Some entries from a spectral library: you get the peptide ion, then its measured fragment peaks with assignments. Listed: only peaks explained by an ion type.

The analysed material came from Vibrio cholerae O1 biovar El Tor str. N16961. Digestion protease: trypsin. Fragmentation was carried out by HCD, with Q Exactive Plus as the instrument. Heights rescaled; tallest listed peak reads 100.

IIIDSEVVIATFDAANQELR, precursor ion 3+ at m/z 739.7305
102.055 / 4 <imm E>
120.080 / 79 <imm F>
159.075 / 3 <internal DA-CO>
175.117 / 25 <y1>
185.127 / 5 <internal IA>
185.163 / 5 <internal VI-CO>
187.071 / 3 <internal DA>
199.179 / 96 <a2>
201.122 / 13 <internal ID-CO>
213.158 / 5 <internal VI>
221.127 / 9 <internal TF-CO>
227.174 / 68 <b2>
229.116 / 5 <internal ID>
249.121 / 11 <internal TF>
263.101 / 12 <internal FD>
288.201 / 24 <y2>
316.148 / 14 <internal IDS>
328.185 / 4 <internal EVV>
332.106 / 5 <internal DSE>
364.148 / 12 <internal TFD>
415.217 / 11 <internal SEVV>
417.242 / 13 <y3>
431.173 / 27 <internal DSEV>
435.185 / 9 <internal ATFD>
455.280 / 4 <b4>
542.320 / 4 <b5>
545.307 / 17 <y4>
642.311 / 4 <y5-NH3>
653.347 / 4 <b6-H2O>
659.342 / 52 <y5>
671.355 / 21 <b6>
713.352 / 4 <y6-NH3>
730.378 / 56 <y6>
752.414 / 4 <b7-H2O>
770.425 / 42 <b7>
801.416 / 64 <y7>
869.498 / 38 <b8>
916.443 / 100 <y8>
982.566 / 5 <b9>
1063.507 / 56 <y9>
1164.557 / 56 <y10>
1217.577 / 14 <y11-H2O>
1218.563 / 13 <y11-NH3>
1235.595 / 43 <y11>
1348.681 / 19 <y12>
1430.702 / 4 <y13-NH3>
1431.716 / 4 <y13-NH3+i>
How sure: very strong

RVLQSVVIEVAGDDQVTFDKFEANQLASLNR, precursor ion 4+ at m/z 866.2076
101.071 / 5 <imm Q>
102.055 / 13 <imm E>
120.080 / 22 <b2-NH3^2>
175.118 / 13 <y1>
185.164 / 5 <internal VL-CO>
201.122 / 12 <internal VT>
213.159 / 11 <internal VL>
228.132 / 4 <internal QV>
229.117 / 12 <internal EV>
243.131 / 25 <internal IE>
244.091 / 5 <internal DQ>
289.162 / 4 <y2>
300.151 / 4 <internal EVA>
333.208 / 5 <b6-H2O^2>
391.744 / 11 <b7^2>
402.245 / 4 <y3>
448.289 / 21 <b8^2>
489.274 / 29 <y4>
512.808 / 20 <b9^2>
560.310 / 47 <y5>
562.340 / 5 <b10^2>
566.343 / 3 <b5-H2O>
584.346 / 17 <b5>
655.416 / 5 <a6>
673.394 / 21 <y6>
683.416 / 54 <b6>
754.484 / 9 <a7>
782.484 / 100 <b7>
801.440 / 10 <y7>
877.438 / 13 <y15^2>
895.568 / 37 <b8>
915.486 / 13 <y8>
982.486 / 4 <y17-NH3^2>
986.525 / 11 <y9>
1024.610 / 73 <b9>
1106.022 / 6 <y19^2>
1106.520 / 11 <y19^2+i>
1115.572 / 18 <y10>
1123.669 / 15 <b10>
1134.547 / 36 <y20^2>
1161.561 / 5 <y21-NH3^2>
1170.071 / 28 <y21^2>
1194.707 / 5 <b11>
1219.583 / 9 <y22^2>
1262.625 / 14 <y11>
1390.729 / 5 <y12>
How sure: very strong

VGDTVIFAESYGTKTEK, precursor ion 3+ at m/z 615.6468
102.054 / 11 <imm E>
120.080 / 53 <imm F>
129.101 / 48 <a2>
130.085 / 15 <y1-NH3>
136.075 / 100 <imm Y>
147.112 / 19 <y1>
157.096 / 10 <b2>
256.090 / 10 <internal GDT-H2O>
272.121 / 5 <b3>
274.100 / 5 <internal GDT>
290.112 / 3 <internal SYG-H2O>
298.138 / 6 <internal DTV-H2O>
304.125 / 6 <internal YGT-H2O>
308.121 / 11 <internal SYG>
316.149 / 3 <internal DTV>
322.137 / 4 <internal YGT>
345.175 / 5 <a4>
355.157 / 16 <b4-H2O>
373.169 / 19 <b4>
377.198 / 4 <y3>
409.165 / 5 <internal SYGT>
630.797 / 6 <y11^2>
663.357 / 13 <y6>
687.348 / 5 <y12^2>
732.383 / 4 <b7>
913.456 / 18 <y8>
1042.493 / 11 <y9>
1113.536 / 25 <y10>
1260.602 / 26 <y11>
How sure: very strong

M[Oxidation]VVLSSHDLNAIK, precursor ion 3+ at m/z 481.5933
110.071 / 80 <imm H>
129.102 / 89 <y1-H2O>
130.086 / 43 <y1-NH3>
147.112 / 67 <y1>
200.140 / 8 <internal LN-CO>
201.123 / 24 <internal LS>
219.115 / 100 <a2>
228.133 / 7 <internal LN>
247.109 / 8 <b2>
260.195 / 9 <y2>
346.177 / 9 <b3>
460.259 / 12 <parent-CH4SO^3>
492.759 / 13 <y9^2>
549.296 / 10 <y10^2>
558.355 / 9 <y5>
598.834 / 13 <y11^2>
673.382 / 46 <y6>
897.471 / 10 <y8>
984.510 / 21 <y9>
How sure: very strong